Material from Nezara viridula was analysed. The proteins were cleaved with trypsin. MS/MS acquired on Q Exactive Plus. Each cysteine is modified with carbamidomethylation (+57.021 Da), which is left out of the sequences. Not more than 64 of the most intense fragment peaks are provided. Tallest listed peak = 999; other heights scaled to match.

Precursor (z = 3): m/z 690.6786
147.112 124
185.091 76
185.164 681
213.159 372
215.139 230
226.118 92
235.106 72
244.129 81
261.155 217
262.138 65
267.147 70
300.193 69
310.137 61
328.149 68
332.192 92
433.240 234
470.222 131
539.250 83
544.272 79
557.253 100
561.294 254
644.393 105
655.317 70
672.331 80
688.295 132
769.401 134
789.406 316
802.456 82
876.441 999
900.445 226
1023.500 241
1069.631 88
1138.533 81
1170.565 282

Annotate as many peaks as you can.
y1 (147.112) | y2 (261.155) | y3 (332.192) | y4 (433.240) | y5 (561.294) | y7 (789.406) | y8 (876.441) | y9 (1023.500) | y10 (1170.565) | b2 (213.159) | b3 (300.193) | b8 (769.401) | b9 (900.445) | y2-17 (244.129) | y5-17 (544.272) | y6-18 (672.331) | a2 (185.164) | internal SP (185.091) | internal FS (235.106) | internal PET-18 (310.137) | internal PET (328.149) | internal PETAA (470.222)

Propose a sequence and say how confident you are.
VISPETAAMFFSVEQTANK (near certain)

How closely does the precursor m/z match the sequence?
theoretical_mz=690.6786; error=0.0 ppm.

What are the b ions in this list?
b2, b3, b8 and b9.